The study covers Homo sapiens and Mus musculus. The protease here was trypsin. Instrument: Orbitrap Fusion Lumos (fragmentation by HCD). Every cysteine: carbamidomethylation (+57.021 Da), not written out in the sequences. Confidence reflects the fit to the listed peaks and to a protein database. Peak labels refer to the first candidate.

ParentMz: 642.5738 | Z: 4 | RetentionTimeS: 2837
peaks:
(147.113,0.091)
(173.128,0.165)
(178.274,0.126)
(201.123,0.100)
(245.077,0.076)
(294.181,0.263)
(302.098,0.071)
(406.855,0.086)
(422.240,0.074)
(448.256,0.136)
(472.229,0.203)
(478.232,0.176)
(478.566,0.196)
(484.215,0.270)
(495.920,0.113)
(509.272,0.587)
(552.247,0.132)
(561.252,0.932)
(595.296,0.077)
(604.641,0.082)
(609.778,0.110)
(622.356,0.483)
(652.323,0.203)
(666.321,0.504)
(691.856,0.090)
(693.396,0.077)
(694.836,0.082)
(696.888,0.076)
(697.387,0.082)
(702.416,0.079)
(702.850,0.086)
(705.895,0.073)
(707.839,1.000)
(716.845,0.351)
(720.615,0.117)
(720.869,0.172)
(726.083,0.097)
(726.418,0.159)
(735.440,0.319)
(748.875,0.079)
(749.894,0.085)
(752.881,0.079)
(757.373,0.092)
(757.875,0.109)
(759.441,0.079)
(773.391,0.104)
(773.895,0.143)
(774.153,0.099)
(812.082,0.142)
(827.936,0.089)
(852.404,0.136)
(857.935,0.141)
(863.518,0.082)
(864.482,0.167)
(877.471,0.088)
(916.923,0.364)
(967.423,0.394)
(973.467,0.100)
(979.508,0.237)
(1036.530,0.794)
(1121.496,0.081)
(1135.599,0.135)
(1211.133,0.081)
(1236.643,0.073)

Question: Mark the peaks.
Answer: [(147.11, "y(1) +K"), (294.18, "y(2) +F"), (422.24, "y(3) +Q"), (509.27, "y(4) +S"), (622.36, "y(5) +L"), (735.44, "y(6) +L"), (864.48, "y(7) +E"), (979.51, "y(8) +D"), (1036.53, "y(9) +G"), (1135.60, "y(10) +V"), (1236.64, "y(11) +T"), (595.30, "b(5)"), (967.42, "b(8) +ENE"), (484.22, "b(8)²⁺"), (1121.50, "b(10) +PG"), (561.25, "b(10)²⁺"), (609.78, "b(11)²⁺ +P"), (406.86, "b(11)³⁺"), (666.32, "b(12)²⁺ +L"), (716.85, "b(13)²⁺ +T"), (478.23, "b(13)³⁺"), (852.40, "b(16)²⁺ +VGD"), (916.92, "b(17)²⁺ +E"), (973.47, "b(18)²⁺ +L"), (552.25, "b(10)-H2O²⁺"), (707.84, "b(13)-H2O²⁺"), (757.37, "b(14)-H2O²⁺"), (173.13, "int TV-CO"), (201.12, "int TV"), (245.08, "int DE"), (302.10, "int GDE"), (478.57, "b(13)³⁺ 13C"), (757.88, "b(14)-H2O²⁺ 13C")]

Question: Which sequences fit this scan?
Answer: RAETHENEPGPLTVGDELLSQFK [99%]

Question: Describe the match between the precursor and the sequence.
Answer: Calc. m/z 642.5739, error -0.1 ppm.

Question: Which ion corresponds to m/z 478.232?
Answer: Peak at m/z 478.232, assigned b(13)³⁺: the first 13 residues (RAETHENEPGPLT), charge 3+.